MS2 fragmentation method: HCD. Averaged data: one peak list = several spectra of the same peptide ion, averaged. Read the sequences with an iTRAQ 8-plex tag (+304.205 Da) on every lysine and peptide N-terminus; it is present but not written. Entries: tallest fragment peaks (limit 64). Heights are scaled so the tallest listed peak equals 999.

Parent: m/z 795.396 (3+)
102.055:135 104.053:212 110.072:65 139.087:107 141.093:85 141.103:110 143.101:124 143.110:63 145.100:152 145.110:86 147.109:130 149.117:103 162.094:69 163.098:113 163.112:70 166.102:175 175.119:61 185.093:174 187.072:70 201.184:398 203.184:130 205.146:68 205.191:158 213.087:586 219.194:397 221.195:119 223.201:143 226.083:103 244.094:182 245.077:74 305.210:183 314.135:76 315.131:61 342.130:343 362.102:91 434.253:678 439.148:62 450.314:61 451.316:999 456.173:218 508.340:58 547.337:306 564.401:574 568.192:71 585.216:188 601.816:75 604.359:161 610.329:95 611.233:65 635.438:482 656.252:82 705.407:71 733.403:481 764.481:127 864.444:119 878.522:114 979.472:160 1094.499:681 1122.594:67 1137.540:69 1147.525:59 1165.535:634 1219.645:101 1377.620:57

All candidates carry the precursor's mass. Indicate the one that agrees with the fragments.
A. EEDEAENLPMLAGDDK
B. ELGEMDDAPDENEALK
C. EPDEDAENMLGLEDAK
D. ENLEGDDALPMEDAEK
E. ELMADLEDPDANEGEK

The answer is B, ELGEMDDAPDENEALK.

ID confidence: 99%
Fragment assignments:
  451.316 y1
  1094.499 b7
  434.253 b1
  1165.535 b8
  213.087 int(PD)
  564.401 y2
  635.438 y3
  733.403 b4
  342.130 int(PDE)
  547.337 b2
  456.173 int(PDEN)
  104.053 Imm-M
  585.216 int(PDENE)
  305.210 tag ion
  244.094 int(EN)
  185.093 int(PD-CO)
  604.359 b3
  979.472 b6
  102.055 Imm-E
  764.481 y4
  864.444 b5
  878.522 y5
  226.083 int(EN-H2O)
  1219.645 y8
  610.329 y8++
  362.102 int(MDD)
  656.252 int(PDENEA)
  601.816 y8-NH3++
  245.077 int(DE)
  705.407 a4
  187.072 int(GE)
  1137.540 a8
  1122.594 y7
  315.131 int(NEA)
  1147.525 b8-H2O
  1377.620 b10